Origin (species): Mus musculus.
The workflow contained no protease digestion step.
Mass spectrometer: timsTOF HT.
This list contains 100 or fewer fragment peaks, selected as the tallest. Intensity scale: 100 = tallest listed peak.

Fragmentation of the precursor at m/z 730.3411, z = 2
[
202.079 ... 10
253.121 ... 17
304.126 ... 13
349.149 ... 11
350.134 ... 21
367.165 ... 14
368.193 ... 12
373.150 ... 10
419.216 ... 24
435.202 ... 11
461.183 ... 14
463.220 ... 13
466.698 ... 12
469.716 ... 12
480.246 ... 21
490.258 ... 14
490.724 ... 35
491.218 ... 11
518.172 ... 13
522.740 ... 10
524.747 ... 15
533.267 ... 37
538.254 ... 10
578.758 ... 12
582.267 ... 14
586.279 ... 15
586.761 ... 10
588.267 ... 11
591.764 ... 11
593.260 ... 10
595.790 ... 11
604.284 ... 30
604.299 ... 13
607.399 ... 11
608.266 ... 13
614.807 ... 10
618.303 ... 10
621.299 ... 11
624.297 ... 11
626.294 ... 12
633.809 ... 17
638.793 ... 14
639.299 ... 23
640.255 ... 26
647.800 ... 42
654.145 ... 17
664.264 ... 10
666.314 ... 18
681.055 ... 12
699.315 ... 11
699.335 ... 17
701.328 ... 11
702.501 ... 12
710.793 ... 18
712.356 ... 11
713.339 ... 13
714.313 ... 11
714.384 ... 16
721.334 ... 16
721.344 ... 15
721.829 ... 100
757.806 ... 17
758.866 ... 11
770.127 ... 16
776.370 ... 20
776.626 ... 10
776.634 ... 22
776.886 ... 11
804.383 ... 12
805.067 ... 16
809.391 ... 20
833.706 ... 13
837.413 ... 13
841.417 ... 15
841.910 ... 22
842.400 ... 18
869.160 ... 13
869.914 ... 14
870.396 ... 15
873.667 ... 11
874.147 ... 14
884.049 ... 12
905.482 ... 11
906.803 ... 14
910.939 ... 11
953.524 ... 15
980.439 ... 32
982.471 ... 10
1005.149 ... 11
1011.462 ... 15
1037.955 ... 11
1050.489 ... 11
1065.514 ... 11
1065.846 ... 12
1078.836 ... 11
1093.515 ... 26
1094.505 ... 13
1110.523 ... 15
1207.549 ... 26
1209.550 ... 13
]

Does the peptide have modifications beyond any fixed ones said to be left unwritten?
No modifications to list.

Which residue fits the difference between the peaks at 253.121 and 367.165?
The separation is 114.044, consistent with asparagine (N) at residue mass 114.043.

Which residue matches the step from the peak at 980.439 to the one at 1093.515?
Observed 113.076, residue mass 113.084, matched to leucine or isoleucine (L/I).

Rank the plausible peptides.
TKSYGEEGQLNSF (confidence 99%)

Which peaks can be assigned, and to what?
253.12 [y2+], 349.15 [y3-H2O+], 350.13 [y3-NH3+], 367.17 [y3+], 463.22 [b4-NH3+], 480.25 [b4+], 490.72 [b9++], 538.25 [b10-H2O++], 604.28 [b11++], 638.79 [b12-H2O++], 647.80 [b12++], 666.31 [b6+], 721.33 [parent-H2O++], 721.83 [parent-NH3++], 776.37 [y7-H2O+], 980.44 [b9+], 1093.52 [b10+], 1207.55 [b11+]

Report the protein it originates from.
Svs2 protein (Semg1, Q3B802), residues 218 to 230; number of other genes with the same peptide: 1.

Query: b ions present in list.
b4, b6, b9, b10, b11 and b12.

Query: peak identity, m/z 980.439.
The peak at m/z 980.439 belongs to b9+, i.e. the first 9 residues (TKSYGEEGQ), charge 1+.